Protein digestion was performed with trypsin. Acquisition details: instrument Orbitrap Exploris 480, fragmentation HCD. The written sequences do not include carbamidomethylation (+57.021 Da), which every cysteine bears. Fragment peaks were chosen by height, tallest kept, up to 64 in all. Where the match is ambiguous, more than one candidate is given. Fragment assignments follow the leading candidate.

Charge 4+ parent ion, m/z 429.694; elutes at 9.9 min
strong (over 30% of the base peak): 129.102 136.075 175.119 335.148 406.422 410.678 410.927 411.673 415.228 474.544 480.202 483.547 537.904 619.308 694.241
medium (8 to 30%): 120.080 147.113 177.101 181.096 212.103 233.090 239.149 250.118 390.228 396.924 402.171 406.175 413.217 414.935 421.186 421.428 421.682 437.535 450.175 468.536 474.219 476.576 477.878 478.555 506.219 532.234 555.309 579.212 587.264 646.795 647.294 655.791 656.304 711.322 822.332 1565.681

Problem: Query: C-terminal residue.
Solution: Residue: arginine (R).

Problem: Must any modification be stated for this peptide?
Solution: Negative.

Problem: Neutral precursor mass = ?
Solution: It is 1714.747 Da, since (m/z − 1.00728) × 4 gives that value.

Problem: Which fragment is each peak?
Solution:
m/z 175.119: y1 +R
m/z 335.148: y2 +C
m/z 450.175: y3 +D
m/z 579.212: y4 +E
m/z 694.241: y5 +D
m/z 822.332: y6 +K
m/z 411.673: y6^2
m/z 480.202: y7^2 +H
m/z 587.264: y9^2 +TI
m/z 655.791: y10^2 +H
m/z 437.535: y10^3
m/z 406.175: b3 +NYQ
m/z 646.795: y10-18^2
m/z 647.294: y10-17^2
m/z 711.322: y11-17^2
m/z 250.118: a2
m/z 136.075: immonium Y

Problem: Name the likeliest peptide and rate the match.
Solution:
1. NYQHTIHKDEDCR (0.99)

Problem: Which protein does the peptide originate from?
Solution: Arginyl-tRNA--protein transferase 1 (ate-1, P90914), residues 261 to 273.

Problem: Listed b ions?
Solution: b3.